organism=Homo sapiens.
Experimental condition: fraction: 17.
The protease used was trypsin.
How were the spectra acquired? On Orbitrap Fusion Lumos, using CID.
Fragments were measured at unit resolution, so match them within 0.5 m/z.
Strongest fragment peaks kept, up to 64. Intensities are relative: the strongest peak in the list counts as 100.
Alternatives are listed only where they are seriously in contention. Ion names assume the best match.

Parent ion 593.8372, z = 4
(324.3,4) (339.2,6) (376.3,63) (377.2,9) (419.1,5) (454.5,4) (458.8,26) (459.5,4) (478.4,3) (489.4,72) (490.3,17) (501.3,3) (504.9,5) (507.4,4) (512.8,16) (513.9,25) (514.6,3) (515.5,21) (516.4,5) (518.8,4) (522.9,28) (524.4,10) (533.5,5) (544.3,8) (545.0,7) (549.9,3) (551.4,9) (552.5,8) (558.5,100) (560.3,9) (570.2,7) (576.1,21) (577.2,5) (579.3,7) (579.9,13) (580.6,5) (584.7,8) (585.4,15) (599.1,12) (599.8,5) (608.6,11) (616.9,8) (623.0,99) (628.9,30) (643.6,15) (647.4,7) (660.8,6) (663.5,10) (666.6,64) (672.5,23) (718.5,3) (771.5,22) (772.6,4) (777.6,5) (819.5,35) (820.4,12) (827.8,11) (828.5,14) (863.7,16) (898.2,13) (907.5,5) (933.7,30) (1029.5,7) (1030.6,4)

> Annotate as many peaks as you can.
376.3 y1
489.4 y2
560.3 y3
647.4 y4
324.3 y4^2
718.5 y5
544.3 y9^2
608.6 y10^2
672.5 y11^2
777.6 y13^2
819.5 b5
1029.5 b7
643.6 b9^2
771.5 b12^2
827.8 b13^2
863.7 b14^2
933.7 b16-H2O^2
377.2 y1 iso1
490.3 y2 iso1
820.4 b5 iso1

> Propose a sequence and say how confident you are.
(tmt)-IMETDPLQQGQALASALK(tmt) - near certain, 99%

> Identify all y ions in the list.
y1, y2, y3, y4, y5, y9, y10, y11 and y13.